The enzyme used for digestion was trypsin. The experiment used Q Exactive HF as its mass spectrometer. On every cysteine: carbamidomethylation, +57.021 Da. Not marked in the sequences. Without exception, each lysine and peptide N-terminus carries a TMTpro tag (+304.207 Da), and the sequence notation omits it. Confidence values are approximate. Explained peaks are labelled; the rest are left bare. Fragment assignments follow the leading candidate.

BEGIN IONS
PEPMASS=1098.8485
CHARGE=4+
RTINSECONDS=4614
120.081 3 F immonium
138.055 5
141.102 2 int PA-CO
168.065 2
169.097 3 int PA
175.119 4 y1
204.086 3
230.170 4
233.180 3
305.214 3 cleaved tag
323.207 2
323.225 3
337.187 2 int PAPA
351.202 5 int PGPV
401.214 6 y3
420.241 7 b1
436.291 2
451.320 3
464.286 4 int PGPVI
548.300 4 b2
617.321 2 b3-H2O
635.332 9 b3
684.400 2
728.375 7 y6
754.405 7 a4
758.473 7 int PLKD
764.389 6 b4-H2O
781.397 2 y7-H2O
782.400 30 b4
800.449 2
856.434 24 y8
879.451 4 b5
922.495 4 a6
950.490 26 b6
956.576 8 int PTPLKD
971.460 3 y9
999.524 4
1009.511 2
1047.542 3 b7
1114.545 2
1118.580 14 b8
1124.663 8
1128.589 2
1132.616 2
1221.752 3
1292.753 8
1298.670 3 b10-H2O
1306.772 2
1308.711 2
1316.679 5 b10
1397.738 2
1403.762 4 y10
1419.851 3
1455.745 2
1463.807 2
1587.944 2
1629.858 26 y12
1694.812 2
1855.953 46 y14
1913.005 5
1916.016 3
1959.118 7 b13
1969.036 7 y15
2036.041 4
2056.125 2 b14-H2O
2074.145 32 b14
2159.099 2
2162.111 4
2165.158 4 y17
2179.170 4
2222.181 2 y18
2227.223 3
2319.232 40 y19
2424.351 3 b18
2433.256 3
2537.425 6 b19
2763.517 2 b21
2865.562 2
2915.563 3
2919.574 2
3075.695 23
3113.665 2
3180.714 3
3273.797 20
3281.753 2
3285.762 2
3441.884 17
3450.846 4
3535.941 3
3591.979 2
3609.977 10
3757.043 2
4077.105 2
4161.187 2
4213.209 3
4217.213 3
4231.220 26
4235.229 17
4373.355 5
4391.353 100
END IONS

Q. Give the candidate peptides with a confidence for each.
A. DQSFPAPAPTPLKDPGPVIPEPEKDGAPMVPER (0.99)